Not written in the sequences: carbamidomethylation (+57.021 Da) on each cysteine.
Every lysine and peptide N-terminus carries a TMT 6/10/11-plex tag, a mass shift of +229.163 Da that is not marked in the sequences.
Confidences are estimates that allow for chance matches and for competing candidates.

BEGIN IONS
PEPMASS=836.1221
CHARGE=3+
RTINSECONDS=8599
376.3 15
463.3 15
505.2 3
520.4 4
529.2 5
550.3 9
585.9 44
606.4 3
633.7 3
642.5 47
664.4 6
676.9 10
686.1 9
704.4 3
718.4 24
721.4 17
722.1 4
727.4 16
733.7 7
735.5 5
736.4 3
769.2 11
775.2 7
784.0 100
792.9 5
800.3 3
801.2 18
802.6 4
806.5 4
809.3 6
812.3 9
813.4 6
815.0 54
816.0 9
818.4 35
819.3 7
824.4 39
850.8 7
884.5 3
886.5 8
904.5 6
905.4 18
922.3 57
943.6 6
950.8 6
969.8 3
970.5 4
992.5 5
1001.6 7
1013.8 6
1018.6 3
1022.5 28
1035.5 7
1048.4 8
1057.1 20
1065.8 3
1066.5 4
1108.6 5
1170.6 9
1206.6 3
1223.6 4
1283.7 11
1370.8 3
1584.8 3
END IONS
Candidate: QENAGTLNILSTLSNGNSSK (very high)
Calculated mass: 2505.3440 Da
Precursor mass error: +0.2 ppm
Intensity explained: 66%
Bonds covered: 11 of 19
Species: Homo sapiens
Precursor neutral mass: 2505.344 Da
Order not fixed by the main ion series: Q1-L7, N8-I9, S14-N15
Annotation:
  376.3 y1+ +K
  463.3 y2+ +S
  550.3 y3+ +S
  664.4 y4+ +N
  721.4 y5+ +G
  1035.5 y8+ +LSN
  1223.6 y10+ +ST
  943.6 b7+
  1170.6 b9+ +NI
  585.9 b9++
  1283.7 b10+ +L
  642.5 b10++
  1370.8 b11+ +S
  686.1 b11++
  1584.8 b13+ +TL
  792.9 b13++
  1022.5 b18++
  704.4 y5-NH3+
  818.4 y6-NH3+
  904.5 y7-H2O+
  905.4 y7-NH3+
  1018.6 y8-NH3+
  1206.6 y10-NH3+
  1001.6 y18-H2O++
  812.3 b6-H2O+
  676.9 b11-H2O++
  727.4 b12-H2O++
  784.0 b13-H2O++
  884.5 b15-H2O++
  1057.1 b19-H2O++
  922.3 y7+ or b16++
  819.3 y6-NH3+ 13C

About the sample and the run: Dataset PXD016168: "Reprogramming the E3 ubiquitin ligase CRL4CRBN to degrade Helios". Material from Homo sapiens was analysed. Experimental condition: run type: fraction series; strain: Jurkat; material: cells; health: T-cell acute lymphoblastic leukemia cell line; time: 4 hours; tmt channels: vehicle (DMSO) x3, ALV1 1 µM, ALV2 1 µM; fraction: 4. enzyme=trypsin. Fragmentation was carried out by CID, with Orbitrap Fusion Lumos as the instrument. Fragment masses are of low resolution, good to about 0.5 m/z.